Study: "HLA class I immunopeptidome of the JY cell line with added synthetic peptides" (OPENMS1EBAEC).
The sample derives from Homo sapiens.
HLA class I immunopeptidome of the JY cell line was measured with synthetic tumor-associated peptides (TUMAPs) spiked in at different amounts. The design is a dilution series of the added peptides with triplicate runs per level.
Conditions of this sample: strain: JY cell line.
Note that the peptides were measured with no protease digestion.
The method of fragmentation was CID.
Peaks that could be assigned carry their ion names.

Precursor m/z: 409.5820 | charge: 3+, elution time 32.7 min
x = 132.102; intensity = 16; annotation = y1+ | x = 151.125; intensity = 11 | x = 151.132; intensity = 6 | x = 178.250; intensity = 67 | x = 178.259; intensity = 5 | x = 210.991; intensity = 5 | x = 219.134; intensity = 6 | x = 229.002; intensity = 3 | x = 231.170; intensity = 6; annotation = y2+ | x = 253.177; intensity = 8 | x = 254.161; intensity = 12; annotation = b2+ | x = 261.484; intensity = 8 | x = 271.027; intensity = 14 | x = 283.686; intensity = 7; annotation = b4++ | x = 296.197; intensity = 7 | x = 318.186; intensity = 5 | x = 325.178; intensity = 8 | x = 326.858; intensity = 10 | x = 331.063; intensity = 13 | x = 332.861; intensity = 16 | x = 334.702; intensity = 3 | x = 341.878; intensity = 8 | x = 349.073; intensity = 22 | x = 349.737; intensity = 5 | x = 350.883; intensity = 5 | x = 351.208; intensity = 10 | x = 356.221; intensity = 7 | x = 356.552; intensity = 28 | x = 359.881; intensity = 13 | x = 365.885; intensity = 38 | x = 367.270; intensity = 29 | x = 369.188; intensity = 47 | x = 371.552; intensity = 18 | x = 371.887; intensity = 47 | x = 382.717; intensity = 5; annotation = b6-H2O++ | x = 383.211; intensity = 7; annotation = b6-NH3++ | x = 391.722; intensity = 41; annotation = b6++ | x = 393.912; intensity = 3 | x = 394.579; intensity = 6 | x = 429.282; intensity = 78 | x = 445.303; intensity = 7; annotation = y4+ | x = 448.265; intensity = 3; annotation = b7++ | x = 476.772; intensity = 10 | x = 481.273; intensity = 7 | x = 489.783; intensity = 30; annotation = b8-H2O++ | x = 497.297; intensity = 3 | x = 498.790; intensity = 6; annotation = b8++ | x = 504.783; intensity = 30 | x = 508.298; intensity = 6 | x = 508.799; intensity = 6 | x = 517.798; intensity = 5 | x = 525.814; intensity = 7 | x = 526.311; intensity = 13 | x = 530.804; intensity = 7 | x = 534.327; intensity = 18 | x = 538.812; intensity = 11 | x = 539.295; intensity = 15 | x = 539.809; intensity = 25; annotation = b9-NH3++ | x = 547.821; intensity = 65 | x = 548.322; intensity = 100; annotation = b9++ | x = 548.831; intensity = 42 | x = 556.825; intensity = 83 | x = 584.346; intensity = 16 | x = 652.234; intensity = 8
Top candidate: RPRRTDLTVL - 99%
Mods: none; Precursor mass error: -1.1 ppm; Explained intensity: 22%; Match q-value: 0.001; From protein: DNA-directed RNA polymerases I, II, and III subunit RPABC1 (POLR2E, P19388); Residues the ladder does not order: R1-P2, T5-D6